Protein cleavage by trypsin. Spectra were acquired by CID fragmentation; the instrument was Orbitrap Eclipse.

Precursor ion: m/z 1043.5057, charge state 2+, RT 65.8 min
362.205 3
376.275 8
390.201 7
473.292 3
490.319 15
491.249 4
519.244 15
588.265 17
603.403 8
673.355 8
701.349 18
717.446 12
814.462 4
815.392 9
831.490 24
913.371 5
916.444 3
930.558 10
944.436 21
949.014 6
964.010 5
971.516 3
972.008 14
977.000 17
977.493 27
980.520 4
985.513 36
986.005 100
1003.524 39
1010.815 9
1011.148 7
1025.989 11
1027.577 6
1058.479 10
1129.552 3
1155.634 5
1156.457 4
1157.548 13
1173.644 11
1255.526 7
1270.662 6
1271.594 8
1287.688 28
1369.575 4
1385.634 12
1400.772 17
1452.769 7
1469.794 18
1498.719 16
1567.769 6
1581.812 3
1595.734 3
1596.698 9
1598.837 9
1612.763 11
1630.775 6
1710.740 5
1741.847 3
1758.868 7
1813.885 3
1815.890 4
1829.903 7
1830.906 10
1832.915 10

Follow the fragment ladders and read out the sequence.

The precursor appears at m/z 1043.5057 with charge 2+; its neutral mass is 2084.997 Da.

We read the y series from the C-terminus, starting from water plus a proton (19.018):
y1 376.275: +357.257 = K(+229.16)
y2 490.319: +114.044 = N
y3 603.403: +113.084 = L/I
y4 717.446: +114.043 = N
y5 831.490: +114.044 = N
y6 930.558: +99.068 = V
y8 1173.644: +243.086 = a gap that may be D + Q, or E + N, or G + W (this step gives no order)
y9 1287.688: +114.044 = N
y10 1400.772: +113.084 = L/I
y11 1567.769: +166.997 = S(+79.97)
From the end of the y ladder to the whole peptide (MH+): 518.24 = a gap that may be C(+57.02) + E, after taking off the terminal +229.16 (this step gives no order)

Here is the b series, read from the N-terminus and starting from a proton (1.007):
b1 390.201: +389.194 = C(+57.02) with the terminal +229.16
b2 519.244: +129.043 = E
b(n) 913.371: +394.127 = residues left unassigned
b(n) 1156.457: +243.086 = a gap that may be D + Q, or E + N, or G + W (this step gives no order)
b(n) 1255.526: +99.069 = V
b(n) 1369.575: +114.049 = N
b(n) 1596.698: +227.123 = a gap that may be A + R, or L/I + N, or Q + V (this step gives no order)
b(n) 1710.740: +114.042 = N
Spacing between the final b ion and MH+ minus water: 357.25 = K(+229.16)

Sequence with mass gaps: [TMT6plex]-C[Carbamidomethyl]ES[Phospho]LN(243.086 Da)VNNLNK[TMT6plex]. Read L as L or I.

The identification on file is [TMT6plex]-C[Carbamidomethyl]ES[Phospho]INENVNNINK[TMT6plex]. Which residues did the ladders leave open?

The gap of 243.086 is EN, calculated 243.086.
Calculated mass 2084.997 Da; observed 2084.997 Da.

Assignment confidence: 99%
Peak labels:
376.275	y1
490.319	y2
603.403	y3
717.446	y4
831.490	y5
930.558	y6
1173.644	y8
1287.688	y9
1400.772	y10
1567.769	y11
390.201	b1
519.244	b2
913.371	b5
1156.457	b7
1255.526	b8
1369.575	b9
1596.698	b11
1710.740	b12
473.292	y2-NH3
814.462	y5-NH3
1027.577	y7-NH3
1155.634	y8-H2O
1270.662	y9-NH3
1469.794	y11-H3PO4
1598.837	y12-H3PO4
588.265	b3-H3PO4
701.349	b4-H3PO4
815.392	b5-H3PO4
944.436	b6-H3PO4
1058.479	b7-H3PO4
1157.548	b8-H3PO4
1271.594	b9-H3PO4
1385.634	b10-H3PO4
1498.719	b11-H3PO4
1612.763	b12-H3PO4
362.205	a1
491.249	a2